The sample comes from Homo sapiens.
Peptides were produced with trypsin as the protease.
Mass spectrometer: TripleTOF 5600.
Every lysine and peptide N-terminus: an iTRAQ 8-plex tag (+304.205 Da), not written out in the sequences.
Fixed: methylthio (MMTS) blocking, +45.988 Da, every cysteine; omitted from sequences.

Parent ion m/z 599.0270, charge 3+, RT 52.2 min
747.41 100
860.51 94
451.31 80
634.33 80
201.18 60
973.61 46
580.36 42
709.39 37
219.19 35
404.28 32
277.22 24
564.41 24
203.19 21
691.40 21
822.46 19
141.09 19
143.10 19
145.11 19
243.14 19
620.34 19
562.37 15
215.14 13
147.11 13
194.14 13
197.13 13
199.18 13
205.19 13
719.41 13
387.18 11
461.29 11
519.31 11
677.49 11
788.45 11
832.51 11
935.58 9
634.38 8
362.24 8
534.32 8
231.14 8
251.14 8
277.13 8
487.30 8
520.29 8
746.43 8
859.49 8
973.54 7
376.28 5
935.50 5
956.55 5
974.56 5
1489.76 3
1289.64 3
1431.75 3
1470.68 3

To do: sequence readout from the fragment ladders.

Precursor (3+) at m/z 599.0270: neutral mass 1794.059 Da.

Series: y; read from: C-terminus; start: water plus a proton (19.018):
y1 451.31: +432.29 = K(+304.21)
y2 580.36: +129.05 = E
y3 709.39: +129.03 = E
y4 822.46: +113.07 = L/I
Beyond the last y ion, up to the whole peptide (MH+): 972.61 = residues not identified by this step

We read the b series from the N-terminus, starting from a proton (1.007):
b1 404.28: +403.27 = V with the terminal +304.21
b2 519.31: +115.03 = D
b3 634.33: +115.02 = D
b4 747.41: +113.08 = L/I
b5 860.51: +113.10 = L/I

Given the precursor mass, the b ion at 860.51 and the y ion at 822.46 break bonds that are 113.10 apart: L/I

The peptide matched here is VDDLLIIEEK; its mass is calculated as 1794.060 Da. The steps do not tell L from I, so the letters chosen there are not shown by the ladders.

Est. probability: 0.99
Annotation:
* 376.28 = a1
* 404.28 = b1
* 451.31 = y1
* 519.31 = b2
* 580.36 = y2
* 634.33 = b3
* 691.40 = y3-H2O
* 709.39 = y3
* 747.41 = b4
* 822.46 = y4
* 860.51 = b5
* 935.58 = y5